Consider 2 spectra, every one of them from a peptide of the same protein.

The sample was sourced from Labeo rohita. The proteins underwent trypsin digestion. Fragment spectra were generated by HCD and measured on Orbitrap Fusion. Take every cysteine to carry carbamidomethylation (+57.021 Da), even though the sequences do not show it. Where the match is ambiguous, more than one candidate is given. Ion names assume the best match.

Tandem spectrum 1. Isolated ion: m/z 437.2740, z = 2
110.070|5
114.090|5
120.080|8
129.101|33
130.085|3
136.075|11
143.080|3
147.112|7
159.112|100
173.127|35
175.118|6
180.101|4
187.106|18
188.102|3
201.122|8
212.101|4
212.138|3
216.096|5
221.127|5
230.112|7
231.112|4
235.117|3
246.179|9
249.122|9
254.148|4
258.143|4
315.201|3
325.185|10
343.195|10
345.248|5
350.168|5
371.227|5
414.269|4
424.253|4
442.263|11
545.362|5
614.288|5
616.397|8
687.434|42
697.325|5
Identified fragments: 147.112 y1, 246.179 y2, 345.248 y3, 545.362 y5, 616.397 y6, 687.434 y7, 187.106 b2, 258.143 b3, 129.101 y1-H2O, 130.085 y1-NH3, 159.112 a2, 143.080 AA internal, 173.127 SL-CO internal, 201.122 SL internal, 212.101 AAS-H2O internal, 230.112 AAS internal, 343.195 AASL internal, 371.227 ASLV internal
Likeliest peptide: SVAASLVVK
Confidence in the match: high, 99%

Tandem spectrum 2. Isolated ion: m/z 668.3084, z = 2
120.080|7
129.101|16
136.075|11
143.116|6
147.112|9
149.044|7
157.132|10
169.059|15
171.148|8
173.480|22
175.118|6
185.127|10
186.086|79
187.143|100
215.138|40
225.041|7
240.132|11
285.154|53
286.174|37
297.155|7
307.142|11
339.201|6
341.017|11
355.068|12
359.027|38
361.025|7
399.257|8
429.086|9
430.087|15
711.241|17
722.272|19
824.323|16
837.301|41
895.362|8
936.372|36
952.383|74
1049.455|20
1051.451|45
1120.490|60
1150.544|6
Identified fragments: 147.112 y1, 307.142 y2, 711.241 y5, 824.323 y6, 895.362 y7, 952.383 y8, 1051.451 y9, 186.086 b2, 285.154 b3, 129.101 y1-H2O, 169.059 b2-NH3
Likeliest peptide: ANVVGALCDECK
Confidence in the match: high, 99%
Probable co-eluting peptide: TIALVDCGNEDK, charge 2, m/z 667.82; its peaks: 215.138 b2, 286.174 b3, 399.257 b4, 722.272 y6, 837.301 y7, 936.372 y8, 1049.455 y9, 1120.490 y10

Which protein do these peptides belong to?
Basement membrane-specific heparan sulfate proteoglycan core-like protein (ROHU_029862, A0A498LVR7).